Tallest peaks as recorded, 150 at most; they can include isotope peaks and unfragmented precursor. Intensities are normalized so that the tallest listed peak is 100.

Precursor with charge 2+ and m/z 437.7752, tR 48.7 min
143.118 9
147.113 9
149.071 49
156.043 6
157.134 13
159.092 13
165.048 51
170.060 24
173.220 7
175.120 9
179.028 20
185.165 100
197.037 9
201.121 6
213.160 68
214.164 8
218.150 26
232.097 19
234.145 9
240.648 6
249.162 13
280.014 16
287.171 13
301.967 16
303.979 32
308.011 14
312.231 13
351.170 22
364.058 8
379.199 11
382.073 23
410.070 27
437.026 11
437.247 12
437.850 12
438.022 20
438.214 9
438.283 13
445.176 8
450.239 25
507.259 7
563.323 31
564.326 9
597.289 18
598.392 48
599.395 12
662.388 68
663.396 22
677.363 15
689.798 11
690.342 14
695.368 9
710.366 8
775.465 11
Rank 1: VLVLVM[Oxidation]GK
Confidence in the match: near certain, 99%
PTMs: oxidation on M6 | Elemental formula: C40H75N9O10S | Calculated mass: 873.5358 Da | Precursor mass error: +0.1 ppm | Source protein: Profilin (pfn2a, Q6AZA1) | Taxon: Danio rerio | Observed mass: 873.536 Da | Order taken from the database: V1-L2, M6-G7
Peaks accounted for: 147.113 -> y1, 185.165 -> a2, 213.160 -> b2, 214.164 -> b2 M+1, 287.171 -> y3-CH4SO, 312.231 -> b3, 351.170 -> y3, 450.239 -> y4, 563.323 -> y5, 564.326 -> y5 M+1, 598.392 -> y6-CH4SO, 599.395 -> y6-CH4SO M+1, 662.388 -> y6, 663.396 -> y6 M+1

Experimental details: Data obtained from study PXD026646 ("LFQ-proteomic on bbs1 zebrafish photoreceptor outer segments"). Species of origin: Danio rerio. Conditions of this sample: material: photoreceptor outer segments (retina); genotype: bbs1 knockout; time: adult, 5 months; extract: sucrose gradient enriched outer segments. Digested with trypsin. Fragment spectra were generated by HCD and measured on Q Exactive HF.